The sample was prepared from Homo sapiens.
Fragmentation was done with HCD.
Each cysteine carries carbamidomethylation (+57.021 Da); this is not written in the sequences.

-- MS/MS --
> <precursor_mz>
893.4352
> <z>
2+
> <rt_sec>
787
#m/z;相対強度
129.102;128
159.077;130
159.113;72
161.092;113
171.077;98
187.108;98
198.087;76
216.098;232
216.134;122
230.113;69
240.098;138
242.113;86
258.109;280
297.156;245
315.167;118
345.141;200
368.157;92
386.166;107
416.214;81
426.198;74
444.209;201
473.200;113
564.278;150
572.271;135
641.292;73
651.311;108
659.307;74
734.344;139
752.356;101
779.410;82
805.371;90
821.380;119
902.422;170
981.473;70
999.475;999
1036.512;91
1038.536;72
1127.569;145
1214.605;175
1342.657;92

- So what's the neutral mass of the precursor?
  1784.856 Da [(m/z − 1.00728) × 2].

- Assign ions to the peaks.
  y2 at 161.092, y10 at 805.371, y11 at 902.422, y12 at 999.475, y13 at 1127.569, y14 at 1214.605, y15 at 1342.657, b2 at 187.108, b3 at 315.167, b4 at 444.209, b5 at 572.271, b6 at 659.307, b10 at 1038.536, y3-H2O at 230.113, y12-H2O at 981.473, b3-H2O at 297.156, b4-H2O at 426.198, b6-H2O at 641.292, a2 at 159.113, a4 at 416.214, internal AS at 159.077, internal SQ-H2O at 198.087, internal SQ at 216.098, internal SK at 216.134, internal QE-H2O at 240.098, internal GPS at 242.113, internal QE at 258.109, internal SQE at 345.141, internal QEQ-H2O at 368.157, internal QEQ at 386.166, internal SQEQ at 473.200

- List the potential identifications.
  VSQEQSKPPGPSGASTSAA
P(correct): 0.99